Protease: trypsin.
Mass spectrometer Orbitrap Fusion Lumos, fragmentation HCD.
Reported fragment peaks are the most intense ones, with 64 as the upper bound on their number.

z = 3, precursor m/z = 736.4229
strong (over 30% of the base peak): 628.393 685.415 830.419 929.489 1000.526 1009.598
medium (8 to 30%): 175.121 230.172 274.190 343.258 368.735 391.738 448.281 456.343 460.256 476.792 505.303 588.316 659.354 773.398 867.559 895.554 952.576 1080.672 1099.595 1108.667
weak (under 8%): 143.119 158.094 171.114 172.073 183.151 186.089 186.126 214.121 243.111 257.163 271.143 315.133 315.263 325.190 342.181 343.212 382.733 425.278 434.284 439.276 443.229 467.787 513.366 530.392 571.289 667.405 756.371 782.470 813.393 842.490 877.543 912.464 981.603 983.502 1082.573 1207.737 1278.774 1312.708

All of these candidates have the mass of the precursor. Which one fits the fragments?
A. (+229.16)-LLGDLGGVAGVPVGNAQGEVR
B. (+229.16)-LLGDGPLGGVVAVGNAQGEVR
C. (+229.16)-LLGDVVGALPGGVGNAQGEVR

B
Ion types: b and y; matched: 13 for A, 23 for B and 13 for C.

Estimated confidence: 0.99
Peak labels: LG-28 internal 143.119; y1-17 158.094; LG internal 171.114; GN internal 172.073; y1 175.121; NA internal 186.089; GGV internal 214.121; whole tag 230.172; GNA internal 243.111; y2-17 257.163; VGN internal 271.143; y2 274.190; QGE internal 315.133; a1 315.263; GPLG internal 325.190; AVGN internal 342.181; b1 343.258; y4-17 443.229; b2 456.343; y4 460.256; b3 513.366; y5-17 571.289; y5 588.316; b4 628.393; y6 659.354; b5-18 667.405; b5 685.415; y7-17 756.371; y7 773.398; b6 782.470; y8-17 813.393; y8 830.419; a7 867.559; b7-18 877.543; b7 895.554; y9-17 912.464; y9 929.489; b8 952.576; a9 981.603; y10-17 983.502; y10 1000.526; b9 1009.598; a10 1080.672; y11-17 1082.573; y11 1099.595; b10 1108.667; b11 1207.737; b12 1278.774; y14 1312.708